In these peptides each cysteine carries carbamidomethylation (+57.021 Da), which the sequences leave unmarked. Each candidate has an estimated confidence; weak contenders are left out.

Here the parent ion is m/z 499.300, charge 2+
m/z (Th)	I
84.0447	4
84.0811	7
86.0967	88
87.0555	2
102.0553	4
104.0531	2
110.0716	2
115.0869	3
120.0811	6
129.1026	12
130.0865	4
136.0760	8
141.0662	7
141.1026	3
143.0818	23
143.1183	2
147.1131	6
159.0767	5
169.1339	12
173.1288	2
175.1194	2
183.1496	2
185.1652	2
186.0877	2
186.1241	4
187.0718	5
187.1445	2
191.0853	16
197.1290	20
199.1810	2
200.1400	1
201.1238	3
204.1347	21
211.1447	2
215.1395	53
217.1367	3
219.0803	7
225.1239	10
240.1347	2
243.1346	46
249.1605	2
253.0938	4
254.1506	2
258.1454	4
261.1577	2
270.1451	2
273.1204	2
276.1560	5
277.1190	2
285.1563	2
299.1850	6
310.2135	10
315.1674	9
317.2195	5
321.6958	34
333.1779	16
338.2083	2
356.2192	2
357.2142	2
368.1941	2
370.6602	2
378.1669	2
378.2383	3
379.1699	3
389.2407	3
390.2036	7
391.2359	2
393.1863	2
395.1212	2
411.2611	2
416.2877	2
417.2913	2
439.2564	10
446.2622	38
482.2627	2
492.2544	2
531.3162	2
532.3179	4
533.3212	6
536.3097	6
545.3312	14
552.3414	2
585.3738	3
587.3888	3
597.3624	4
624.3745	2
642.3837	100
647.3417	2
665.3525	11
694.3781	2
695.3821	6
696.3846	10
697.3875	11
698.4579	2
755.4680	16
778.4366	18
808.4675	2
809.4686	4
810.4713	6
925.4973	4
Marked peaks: -
Best match: unknown
Neutral mass: 996.585 Da

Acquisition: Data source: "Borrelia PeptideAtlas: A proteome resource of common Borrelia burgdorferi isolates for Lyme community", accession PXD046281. The sample derives from Borreliella burgdorferi. Sample details: run type: fraction series; strain: B31-5A4; extract: total proteome, high pH reversed-phase fractionation; fraction: fraction 13.